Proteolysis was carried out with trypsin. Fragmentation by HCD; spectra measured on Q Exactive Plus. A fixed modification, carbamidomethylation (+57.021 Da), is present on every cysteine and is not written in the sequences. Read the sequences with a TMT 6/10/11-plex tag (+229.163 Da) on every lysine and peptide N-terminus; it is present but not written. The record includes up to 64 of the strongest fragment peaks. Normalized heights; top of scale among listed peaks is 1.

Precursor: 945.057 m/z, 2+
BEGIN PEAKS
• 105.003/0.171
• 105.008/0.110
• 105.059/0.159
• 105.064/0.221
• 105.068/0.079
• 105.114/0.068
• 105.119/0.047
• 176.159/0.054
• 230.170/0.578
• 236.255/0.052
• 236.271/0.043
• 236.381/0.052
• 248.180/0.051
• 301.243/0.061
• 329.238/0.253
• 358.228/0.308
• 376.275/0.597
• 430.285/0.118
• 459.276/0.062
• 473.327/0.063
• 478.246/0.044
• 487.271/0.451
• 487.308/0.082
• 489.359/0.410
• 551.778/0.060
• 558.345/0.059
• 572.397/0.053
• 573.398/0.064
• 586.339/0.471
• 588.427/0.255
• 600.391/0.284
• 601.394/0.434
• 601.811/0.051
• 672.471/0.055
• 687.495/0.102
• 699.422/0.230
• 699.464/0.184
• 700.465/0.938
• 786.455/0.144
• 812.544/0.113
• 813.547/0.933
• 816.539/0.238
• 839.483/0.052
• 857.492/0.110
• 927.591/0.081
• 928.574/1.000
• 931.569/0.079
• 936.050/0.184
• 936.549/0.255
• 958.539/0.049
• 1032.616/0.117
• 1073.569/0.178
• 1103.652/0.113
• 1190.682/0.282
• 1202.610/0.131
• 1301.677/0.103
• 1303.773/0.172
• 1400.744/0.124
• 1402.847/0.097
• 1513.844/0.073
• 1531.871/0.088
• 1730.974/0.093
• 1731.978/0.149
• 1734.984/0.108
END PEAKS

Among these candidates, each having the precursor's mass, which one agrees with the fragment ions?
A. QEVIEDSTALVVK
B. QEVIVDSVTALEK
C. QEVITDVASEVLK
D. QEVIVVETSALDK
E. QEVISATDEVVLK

Best fit: E

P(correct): 0.99
Peak identities: 376.28: y1+ +K, 489.36: y2+ +L, 588.43: y3+ +V, 687.50: y4+ +V, 816.54: y5+ +E, 931.57: y6+ +D, 1032.62: y7+ +T, 1103.65: y8+ +A, 1190.68: y9+ +S, 1303.77: y10+ +I, 1402.85: y11+ +V, 1531.87: y12+ +E, 358.23: b1+ +Q, 487.27: b2+ +E, 586.34: b3+ +V, 699.42: b4+ +I, 786.46: b5+ +S, 857.49: b6+ +A, 958.54: b7+ +T, 1073.57: b8+ +D, 1202.61: b9+ +E, 1301.68: b10+ +V, 1400.74: b11+ +V, 839.48: b6-H2O+, 459.28: a2+, 558.35: a3+, 936.05: prec-H2O++, 230.17: tag ion, 936.55: prec-H2O++ M+1